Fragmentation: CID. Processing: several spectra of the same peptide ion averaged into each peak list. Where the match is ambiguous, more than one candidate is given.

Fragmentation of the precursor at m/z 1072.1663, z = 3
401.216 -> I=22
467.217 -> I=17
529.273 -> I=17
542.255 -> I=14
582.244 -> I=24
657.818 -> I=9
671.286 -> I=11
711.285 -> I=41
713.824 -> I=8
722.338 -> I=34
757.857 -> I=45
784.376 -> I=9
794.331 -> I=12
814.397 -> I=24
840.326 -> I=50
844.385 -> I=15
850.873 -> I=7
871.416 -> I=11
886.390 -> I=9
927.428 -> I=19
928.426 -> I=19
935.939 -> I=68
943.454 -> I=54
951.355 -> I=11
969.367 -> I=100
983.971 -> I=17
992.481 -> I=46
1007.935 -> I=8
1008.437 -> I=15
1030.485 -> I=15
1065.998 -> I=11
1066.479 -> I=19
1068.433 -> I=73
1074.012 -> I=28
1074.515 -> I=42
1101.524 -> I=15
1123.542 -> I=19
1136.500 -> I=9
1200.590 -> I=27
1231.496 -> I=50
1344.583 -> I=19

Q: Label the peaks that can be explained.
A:
  401.216 b4
  467.217 y3
  529.273 b5
  582.244 y4
  711.285 y5
  794.331 y12^2+
  840.326 y6
  844.385 b8
  850.873 y13^2+
  886.390 y14^2+
  943.454 b9
  951.355 y7-H2O
  969.367 y7
  1007.935 y16^2+
  1008.437 y16^2+ iso1
  1030.485 b10
  1066.479 precursor-NH3^3+
  1068.433 y8
  1101.524 b11
  1136.500 y19^2+
  1200.590 b12
  1231.496 y9
  1344.583 y10

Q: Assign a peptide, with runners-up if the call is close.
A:
1) MVAVQSNNVSAVNEALNELYVEEEDYER	very high